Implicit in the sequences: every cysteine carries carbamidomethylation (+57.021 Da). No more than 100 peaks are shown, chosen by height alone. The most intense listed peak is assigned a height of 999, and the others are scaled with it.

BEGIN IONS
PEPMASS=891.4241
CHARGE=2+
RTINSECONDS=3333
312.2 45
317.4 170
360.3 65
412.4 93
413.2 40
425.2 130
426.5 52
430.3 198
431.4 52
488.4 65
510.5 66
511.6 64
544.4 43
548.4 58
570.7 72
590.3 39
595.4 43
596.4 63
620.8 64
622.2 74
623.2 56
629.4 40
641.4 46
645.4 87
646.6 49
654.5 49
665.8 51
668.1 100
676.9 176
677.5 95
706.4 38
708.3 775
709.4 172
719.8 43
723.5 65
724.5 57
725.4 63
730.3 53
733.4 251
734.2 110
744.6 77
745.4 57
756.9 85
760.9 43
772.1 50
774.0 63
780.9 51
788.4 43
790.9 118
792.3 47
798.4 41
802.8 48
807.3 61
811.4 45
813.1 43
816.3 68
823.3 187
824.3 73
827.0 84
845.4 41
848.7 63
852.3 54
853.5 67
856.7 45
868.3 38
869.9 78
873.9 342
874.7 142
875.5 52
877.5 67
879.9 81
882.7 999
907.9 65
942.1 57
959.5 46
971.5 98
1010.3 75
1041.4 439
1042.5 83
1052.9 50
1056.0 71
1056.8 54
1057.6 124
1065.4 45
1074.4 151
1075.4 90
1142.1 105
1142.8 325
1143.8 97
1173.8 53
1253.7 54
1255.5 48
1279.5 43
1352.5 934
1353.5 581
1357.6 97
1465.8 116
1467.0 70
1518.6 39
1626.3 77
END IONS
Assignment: QGMLPLTFADPADYDK
Conf.: secure, 99%
PTMs: none
Formula: C80H120N18O26S
Theoretical neutral mass: 1780.8342 Da
Mass error: -0.3 ppm
Share of listed intensity explained: 58%
Neutral mass: 1780.834 Da
Order taken from the database: Q1-M3, F8-A9, P11-D13, Y14-K16
Assigned peaks: 425.2 -> y3, 708.3 -> y6, 823.3 -> y7, 1041.4 -> y9, 1142.8 -> y10, 1255.5 -> y11, 1352.5 -> y12, 676.9 -> y12^2, 1465.8 -> y13, 733.4 -> y13^2, 317.4 -> b3, 430.3 -> b4, 959.5 -> b9, 1074.4 -> b10, 1357.6 -> b13, 622.2 -> b6-18, 723.5 -> b7-18, 1057.6 -> b10-17, 882.7 -> parent-18^2, 431.4 -> b4 iso1, 709.4 -> y6 iso1, 824.3 -> y7 iso1, 1042.5 -> y9 iso1, 1075.4 -> b10 iso1, 1143.8 -> y10 iso1, 1353.5 -> y12 iso1, 1467.0 -> y13 iso1

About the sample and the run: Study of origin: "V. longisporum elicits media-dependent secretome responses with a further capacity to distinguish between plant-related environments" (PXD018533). Sample organism: Verticillium longisporum. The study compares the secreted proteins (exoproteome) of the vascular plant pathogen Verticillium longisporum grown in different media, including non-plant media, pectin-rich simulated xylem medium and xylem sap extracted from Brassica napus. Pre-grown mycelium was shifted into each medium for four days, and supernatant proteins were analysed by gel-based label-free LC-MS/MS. Sample conditions: strain: Vl43; material: culture supernatant (exoproteome); medium: simulated xylem medium; time: 4 days in test medium after 4 days pre-culture. The peptides result from digestion with trypsin. Instrument used: LTQ Orbitrap Velos. Fragmentation used: CID. Fragment masses are of low resolution, good to about 0.5 m/z.